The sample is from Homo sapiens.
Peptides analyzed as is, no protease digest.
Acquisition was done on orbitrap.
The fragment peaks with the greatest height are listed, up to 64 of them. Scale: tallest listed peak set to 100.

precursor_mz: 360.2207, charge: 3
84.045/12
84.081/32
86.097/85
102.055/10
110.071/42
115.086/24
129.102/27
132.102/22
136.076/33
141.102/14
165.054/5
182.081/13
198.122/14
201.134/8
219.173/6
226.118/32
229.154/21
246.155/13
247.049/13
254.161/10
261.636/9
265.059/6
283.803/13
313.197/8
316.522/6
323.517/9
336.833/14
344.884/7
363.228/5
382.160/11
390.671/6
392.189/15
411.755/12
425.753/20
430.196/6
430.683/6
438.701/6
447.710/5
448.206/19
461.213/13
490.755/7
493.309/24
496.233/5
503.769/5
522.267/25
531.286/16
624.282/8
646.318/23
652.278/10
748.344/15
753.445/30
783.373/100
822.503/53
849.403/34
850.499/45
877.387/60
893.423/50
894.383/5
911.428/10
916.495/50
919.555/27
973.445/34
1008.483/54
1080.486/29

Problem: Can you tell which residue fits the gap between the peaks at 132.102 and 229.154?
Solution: Peak-to-peak difference 97.052; matches proline (P), residue mass 97.053.

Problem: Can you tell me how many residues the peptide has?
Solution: It contains 9 residues.

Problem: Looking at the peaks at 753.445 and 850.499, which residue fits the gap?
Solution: Observed 97.054, residue mass 97.053, matched to proline (P).

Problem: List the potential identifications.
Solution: RPSKRQPPL (confidence 0.98)

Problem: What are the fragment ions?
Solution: {"84.045": "imm(Q-NH3)", "84.081": "imm(K-NH3)", "86.097": "imm(L/I)", "132.102": "y(1)+", "229.154": "y(2)+", "254.161": "b(2)+", "313.197": "b(5)++", "425.753": "b(7)++", "753.445": "b(6)+", "822.503": "a(7)+", "850.499": "b(7)+"}

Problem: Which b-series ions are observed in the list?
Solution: b2, b5, b6 and b7.

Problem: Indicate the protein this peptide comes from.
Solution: Pecanex-like protein 3 (PCNX3, Q9H6A9), residues 390 to 398.

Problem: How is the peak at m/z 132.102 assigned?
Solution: The peak at m/z 132.102 belongs to y(1)+, i.e. the last residue (L), charge 1+.